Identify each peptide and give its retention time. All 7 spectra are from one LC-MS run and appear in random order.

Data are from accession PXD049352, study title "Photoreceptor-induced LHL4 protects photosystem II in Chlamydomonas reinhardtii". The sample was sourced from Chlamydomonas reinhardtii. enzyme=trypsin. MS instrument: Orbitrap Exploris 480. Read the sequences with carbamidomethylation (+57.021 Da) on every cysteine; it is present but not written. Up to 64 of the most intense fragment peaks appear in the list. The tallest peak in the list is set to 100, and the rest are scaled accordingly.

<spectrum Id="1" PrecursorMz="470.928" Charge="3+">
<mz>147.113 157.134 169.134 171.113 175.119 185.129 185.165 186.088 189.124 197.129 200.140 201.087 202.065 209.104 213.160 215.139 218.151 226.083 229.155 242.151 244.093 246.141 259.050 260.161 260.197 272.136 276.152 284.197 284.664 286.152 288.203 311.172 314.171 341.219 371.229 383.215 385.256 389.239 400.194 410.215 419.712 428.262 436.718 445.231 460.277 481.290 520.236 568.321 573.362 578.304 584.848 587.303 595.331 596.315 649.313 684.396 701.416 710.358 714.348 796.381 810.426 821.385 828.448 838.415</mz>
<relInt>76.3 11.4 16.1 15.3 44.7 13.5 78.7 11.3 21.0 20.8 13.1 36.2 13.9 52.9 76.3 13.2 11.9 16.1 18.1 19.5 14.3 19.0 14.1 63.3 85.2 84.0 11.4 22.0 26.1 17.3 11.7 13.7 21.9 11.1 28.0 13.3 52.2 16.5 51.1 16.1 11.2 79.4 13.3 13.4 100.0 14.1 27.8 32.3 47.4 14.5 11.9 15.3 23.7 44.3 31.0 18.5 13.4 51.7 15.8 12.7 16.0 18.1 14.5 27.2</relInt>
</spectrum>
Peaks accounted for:
147.113,y1 +K
260.197,y2 +L
389.239,y3 +E
460.277,y4 +A
573.362,y5 +L
701.416,y6 +Q
244.093,b2 +DQ
400.194,b3 +R
596.315,b5 +PV
710.358,b6 +N
838.415,b7 +Q
419.712,b7²⁺
371.229,y3-H2O
684.396,y6-NH3
226.083,b2-H2O
578.304,b5-H2O
821.385,b7-NH3
568.321,a5
810.426,a7
311.172,int(PVN)
314.171,int(LAE)
481.290,int(QRPV)
Match: DQRPVNQLAELK
Estimated probability: 0.99
Also possible: nothing close
Recorded at 47.0 min

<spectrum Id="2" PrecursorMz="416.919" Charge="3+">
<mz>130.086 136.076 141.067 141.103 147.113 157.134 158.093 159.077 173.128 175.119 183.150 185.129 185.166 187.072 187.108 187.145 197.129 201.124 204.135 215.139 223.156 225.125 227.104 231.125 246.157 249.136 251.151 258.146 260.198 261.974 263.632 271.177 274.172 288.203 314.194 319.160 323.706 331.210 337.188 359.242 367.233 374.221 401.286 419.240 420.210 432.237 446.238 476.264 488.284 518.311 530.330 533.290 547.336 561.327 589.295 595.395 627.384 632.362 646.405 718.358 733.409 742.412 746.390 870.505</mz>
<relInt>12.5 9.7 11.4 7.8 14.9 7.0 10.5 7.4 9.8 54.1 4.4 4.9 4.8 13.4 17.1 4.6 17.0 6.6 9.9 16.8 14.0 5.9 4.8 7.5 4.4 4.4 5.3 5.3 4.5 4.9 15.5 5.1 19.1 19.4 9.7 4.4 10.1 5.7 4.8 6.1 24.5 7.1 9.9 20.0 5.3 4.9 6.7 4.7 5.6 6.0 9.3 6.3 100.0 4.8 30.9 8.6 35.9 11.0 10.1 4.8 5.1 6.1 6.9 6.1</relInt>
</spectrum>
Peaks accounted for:
175.119,y1 +R
288.203,y2 +L
401.286,y3 +L
530.330,y4 +E
627.384,y5 +P
314.194,y5²⁺
742.412,y6 +D
870.505,y7 +K
374.221,y9³⁺ +HI
158.093,y1-NH3
271.177,y2-NH3
249.136,b2-NH3
Match: KHIKDPELLR
Estimated probability: 0.99
Also possible: nothing close
Recorded at 28.3 min

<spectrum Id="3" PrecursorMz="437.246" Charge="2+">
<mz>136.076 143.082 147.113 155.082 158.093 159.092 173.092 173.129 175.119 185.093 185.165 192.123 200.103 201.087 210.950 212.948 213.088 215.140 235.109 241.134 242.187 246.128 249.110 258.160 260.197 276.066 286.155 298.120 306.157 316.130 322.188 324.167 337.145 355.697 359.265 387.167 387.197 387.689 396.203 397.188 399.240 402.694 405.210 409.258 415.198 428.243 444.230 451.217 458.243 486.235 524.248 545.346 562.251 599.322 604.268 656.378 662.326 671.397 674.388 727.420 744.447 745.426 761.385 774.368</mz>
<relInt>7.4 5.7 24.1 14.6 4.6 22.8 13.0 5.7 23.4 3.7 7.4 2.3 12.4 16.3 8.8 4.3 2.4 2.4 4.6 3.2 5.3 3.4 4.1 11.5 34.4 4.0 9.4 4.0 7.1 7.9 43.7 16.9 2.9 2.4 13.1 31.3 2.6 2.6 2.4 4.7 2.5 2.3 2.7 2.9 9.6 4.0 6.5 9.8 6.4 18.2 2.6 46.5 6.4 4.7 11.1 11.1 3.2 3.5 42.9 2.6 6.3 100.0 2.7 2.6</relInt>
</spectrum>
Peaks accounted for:
147.113,y1 +K
260.197,y2 +L
359.265,y3 +V
545.346,y4 +W
674.388,y5 +E
745.426,y6 +A
200.103,b3 +GAA
242.187,y2-H2O
656.378,y5-H2O
727.420,y6-H2O
428.243,precursor-H2O²⁺
143.082,int(AA)
173.092,int(AE-CO)
201.087,int(AE)
258.160,int(WV-CO)
286.155,int(WV)
298.120,int(EW-H2O)
316.130,int(EW)
387.167,int(AEW)
397.188,int(EWV-H2O)
399.240,int(WVL)
415.198,int(EWV)
486.235,int(AEWV)
159.092,immonium W
Match: GAAEWVLK
Estimated probability: 0.99
Also possible: nothing close
Recorded at 55.7 min

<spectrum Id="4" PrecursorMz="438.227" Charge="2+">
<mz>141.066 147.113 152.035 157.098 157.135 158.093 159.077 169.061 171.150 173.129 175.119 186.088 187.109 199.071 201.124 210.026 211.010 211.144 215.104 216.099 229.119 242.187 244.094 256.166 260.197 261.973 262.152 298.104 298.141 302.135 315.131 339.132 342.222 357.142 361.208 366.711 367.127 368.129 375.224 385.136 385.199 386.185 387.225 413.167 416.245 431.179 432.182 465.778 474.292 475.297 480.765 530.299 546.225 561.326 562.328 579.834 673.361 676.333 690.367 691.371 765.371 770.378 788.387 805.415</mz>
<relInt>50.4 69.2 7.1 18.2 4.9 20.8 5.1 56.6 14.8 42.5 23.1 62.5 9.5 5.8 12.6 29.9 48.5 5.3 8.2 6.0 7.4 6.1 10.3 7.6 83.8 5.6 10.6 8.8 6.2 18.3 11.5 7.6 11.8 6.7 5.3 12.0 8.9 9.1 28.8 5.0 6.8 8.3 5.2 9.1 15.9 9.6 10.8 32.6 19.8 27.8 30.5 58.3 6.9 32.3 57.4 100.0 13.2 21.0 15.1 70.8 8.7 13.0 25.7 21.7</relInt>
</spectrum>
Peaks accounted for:
147.113,y1 +K
260.197,y2 +I
375.224,y3 +D
474.292,y4 +V
561.326,y5 +S
690.367,y6 +E
186.088,b2 +AN
315.131,b3 +E
242.187,y2-H2O
169.061,b2-NH3
298.104,b3-NH3
385.136,b4-NH3
158.093,a2
302.135,int(SVD)
431.179,int(ESVD)
Match: ANESVDIK
Estimated probability: 0.99
Also possible: nothing close
Recorded at 23.2 min

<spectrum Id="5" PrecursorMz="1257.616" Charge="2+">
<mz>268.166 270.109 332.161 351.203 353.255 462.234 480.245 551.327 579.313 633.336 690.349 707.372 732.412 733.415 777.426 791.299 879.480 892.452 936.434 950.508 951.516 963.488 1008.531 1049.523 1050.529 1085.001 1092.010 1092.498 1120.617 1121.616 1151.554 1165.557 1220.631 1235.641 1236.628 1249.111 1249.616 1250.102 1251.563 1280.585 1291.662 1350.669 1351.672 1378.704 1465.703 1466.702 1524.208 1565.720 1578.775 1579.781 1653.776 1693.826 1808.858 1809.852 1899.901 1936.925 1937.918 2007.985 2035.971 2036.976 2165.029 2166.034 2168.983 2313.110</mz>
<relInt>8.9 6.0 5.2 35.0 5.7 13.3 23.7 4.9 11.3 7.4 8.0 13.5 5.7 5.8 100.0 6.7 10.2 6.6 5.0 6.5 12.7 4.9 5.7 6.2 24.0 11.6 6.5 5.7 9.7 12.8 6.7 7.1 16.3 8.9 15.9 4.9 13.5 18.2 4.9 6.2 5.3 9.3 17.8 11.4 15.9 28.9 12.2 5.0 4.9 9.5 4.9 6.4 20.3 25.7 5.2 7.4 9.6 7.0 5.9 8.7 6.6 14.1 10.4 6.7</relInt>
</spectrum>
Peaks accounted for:
351.203,y3 +FGK
480.245,y4 +E
579.313,y5 +V
707.372,y6 +Q
936.434,y8 +ND
1049.523,y9 +I
633.336,b5
732.412,b6 +V
879.480,b7 +F
950.508,b8 +A
1120.617,b10 +GI
1235.641,b11 +D
1350.669,b12 +D
1465.703,b13 +D
1578.775,b14 +I
462.234,y4-H2O
690.349,y6-NH3
1249.111,precursor-NH3²⁺
1121.616,b10 M+1
1249.616,precursor-NH3²⁺ M+1
Match: TIFRDVFAGIDDDINDQVEFGK
Estimated probability: 0.99
Also possible: nothing close
Recorded at 98.0 min

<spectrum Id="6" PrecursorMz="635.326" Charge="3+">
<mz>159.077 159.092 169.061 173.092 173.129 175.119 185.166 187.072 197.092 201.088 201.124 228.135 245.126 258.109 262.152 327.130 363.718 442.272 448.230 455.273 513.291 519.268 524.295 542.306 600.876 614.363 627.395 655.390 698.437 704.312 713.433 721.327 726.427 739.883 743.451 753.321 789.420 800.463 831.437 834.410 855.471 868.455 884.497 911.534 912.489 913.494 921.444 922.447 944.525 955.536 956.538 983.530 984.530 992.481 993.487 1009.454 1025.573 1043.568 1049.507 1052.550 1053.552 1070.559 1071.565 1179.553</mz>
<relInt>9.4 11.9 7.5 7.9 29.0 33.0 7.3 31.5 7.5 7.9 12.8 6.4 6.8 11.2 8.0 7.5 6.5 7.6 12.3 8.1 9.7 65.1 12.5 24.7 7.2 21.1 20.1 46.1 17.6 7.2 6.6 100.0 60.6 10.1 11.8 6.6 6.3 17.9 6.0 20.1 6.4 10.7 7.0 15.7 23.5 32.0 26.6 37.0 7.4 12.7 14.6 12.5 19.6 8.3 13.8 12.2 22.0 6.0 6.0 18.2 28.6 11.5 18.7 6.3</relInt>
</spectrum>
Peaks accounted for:
175.119,y1 +R
262.152,y2 +S
448.230,y3 +W
519.268,y4 +A
721.327,y6 +SD
834.410,y7 +L
921.444,y8 +S
992.481,y9 +A
1049.507,y10 +G
455.273,b4
542.306,b5 +S
655.390,b6 +L
726.427,b7 +A
363.718,b7²⁺
855.471,b8 +E
912.489,b9 +G
983.530,b10 +A
1070.559,b11 +S
245.126,y2-NH3
524.295,b5-H2O
1052.550,b11-H2O
627.395,a6
884.497,a9
955.536,a10
159.077,int(AS)
169.061,int(EG-H2O)
173.092,int(AE-CO)
173.129,int(SL-CO)
187.072,int(EG)
201.088,int(AE)
201.124,int(SL)
228.135,int(VQ)
258.109,int(AEG)
159.092,immonium W
956.538,a10 M+1
Match: RVQASLAEGASLSDAWSR
Estimated probability: 0.99
Also possible: nothing close
Recorded at 61.1 min

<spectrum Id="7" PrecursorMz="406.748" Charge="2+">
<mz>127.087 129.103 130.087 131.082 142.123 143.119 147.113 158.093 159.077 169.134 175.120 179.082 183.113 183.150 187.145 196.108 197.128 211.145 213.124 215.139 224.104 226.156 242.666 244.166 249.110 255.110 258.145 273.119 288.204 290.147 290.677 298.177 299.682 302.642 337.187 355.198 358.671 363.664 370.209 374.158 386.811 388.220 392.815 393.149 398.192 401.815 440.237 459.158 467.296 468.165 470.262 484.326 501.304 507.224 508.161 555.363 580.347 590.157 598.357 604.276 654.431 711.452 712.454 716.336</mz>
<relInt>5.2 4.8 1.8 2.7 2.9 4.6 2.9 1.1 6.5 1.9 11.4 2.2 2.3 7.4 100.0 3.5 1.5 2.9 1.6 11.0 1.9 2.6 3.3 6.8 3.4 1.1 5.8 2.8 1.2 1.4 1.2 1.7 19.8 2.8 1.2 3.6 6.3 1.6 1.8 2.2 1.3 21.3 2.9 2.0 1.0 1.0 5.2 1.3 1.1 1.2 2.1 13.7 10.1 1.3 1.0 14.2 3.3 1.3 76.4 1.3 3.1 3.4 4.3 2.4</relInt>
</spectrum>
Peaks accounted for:
147.113,y1 +K
244.166,y2 +P
388.220,y4 +SG
501.304,y5 +L
598.357,y6 +P
299.682,y6²⁺
215.139,b2 +TL
129.103,y1-H2O
130.087,y1-NH3
226.156,y2-H2O
370.209,y4-H2O
580.347,y6-H2O
290.677,y6-H2O²⁺
197.128,b2-H2O
187.145,a2
183.150,int(LP-CO)
211.145,int(LP)
258.145,int(LSG)
298.177,int(PLS)
355.198,int(PLSG)
Match: TLPLSGPK
Estimated probability: 0.99
Also possible: nothing close
Recorded at 37.5 min